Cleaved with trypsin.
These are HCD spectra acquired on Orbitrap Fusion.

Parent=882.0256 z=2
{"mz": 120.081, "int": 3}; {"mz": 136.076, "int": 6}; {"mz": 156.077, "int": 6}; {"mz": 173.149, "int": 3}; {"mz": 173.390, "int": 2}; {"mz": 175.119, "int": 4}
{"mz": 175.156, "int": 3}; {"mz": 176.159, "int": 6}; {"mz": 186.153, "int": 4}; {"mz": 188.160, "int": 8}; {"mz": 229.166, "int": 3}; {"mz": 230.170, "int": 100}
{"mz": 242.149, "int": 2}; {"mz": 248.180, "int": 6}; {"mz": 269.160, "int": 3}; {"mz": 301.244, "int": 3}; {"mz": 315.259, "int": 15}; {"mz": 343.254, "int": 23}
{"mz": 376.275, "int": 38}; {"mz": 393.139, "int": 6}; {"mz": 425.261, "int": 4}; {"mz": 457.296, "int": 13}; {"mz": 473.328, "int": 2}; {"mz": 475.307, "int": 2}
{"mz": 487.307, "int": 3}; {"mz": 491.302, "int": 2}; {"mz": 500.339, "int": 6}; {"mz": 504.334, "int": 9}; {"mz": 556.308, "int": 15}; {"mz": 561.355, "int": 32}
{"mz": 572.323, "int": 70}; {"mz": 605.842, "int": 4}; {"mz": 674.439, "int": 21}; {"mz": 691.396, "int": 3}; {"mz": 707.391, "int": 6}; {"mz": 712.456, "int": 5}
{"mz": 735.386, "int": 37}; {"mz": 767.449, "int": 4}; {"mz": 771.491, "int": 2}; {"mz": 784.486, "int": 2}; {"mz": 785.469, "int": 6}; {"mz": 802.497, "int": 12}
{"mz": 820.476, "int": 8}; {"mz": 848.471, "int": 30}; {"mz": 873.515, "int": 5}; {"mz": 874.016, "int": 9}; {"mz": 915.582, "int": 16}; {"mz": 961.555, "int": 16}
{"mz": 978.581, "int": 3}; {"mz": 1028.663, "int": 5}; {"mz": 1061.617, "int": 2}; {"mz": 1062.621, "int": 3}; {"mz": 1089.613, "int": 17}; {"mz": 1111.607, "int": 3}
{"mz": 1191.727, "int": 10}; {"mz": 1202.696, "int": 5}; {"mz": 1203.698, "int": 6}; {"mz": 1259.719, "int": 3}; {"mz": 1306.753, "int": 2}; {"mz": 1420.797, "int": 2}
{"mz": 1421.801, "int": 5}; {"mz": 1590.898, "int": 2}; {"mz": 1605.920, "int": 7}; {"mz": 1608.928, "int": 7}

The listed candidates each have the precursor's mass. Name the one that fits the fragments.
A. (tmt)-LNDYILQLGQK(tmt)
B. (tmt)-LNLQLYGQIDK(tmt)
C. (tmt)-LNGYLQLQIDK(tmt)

Candidate A: (tmt)-LNDYILQLGQK(tmt). Looking at matched b and y ions, we get 19 for A, 6 for B and 7 for C.

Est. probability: 0.99
Peaks accounted for: 136.08 is Imm-Y | 230.17 is tag ion | 242.15 is internal LQ | 315.26 is a1 | 343.25 is b1 | 376.28 is y1 | 393.14 is internal NDY | 457.30 is b2 | 487.31 is y2-NH3 | 504.33 is y2 | 561.36 is y3 | 572.32 is b3 | 674.44 is y4 | 707.39 is a4 | 735.39 is b4 | 785.47 is y5-NH3 | 802.50 is y5 | 820.48 is a5 | 848.47 is b5 | 873.52 is precursor-NH3^2 | 874.02 is precursor-NH3^2+i | 915.58 is y6 | 961.56 is b6 | 1028.66 is y7 | 1061.62 is a7 | 1089.61 is b7 | 1191.73 is y8 | 1202.70 is b8 | 1203.70 is b8+i | 1259.72 is b9 | 1306.75 is y9 | 1420.80 is y10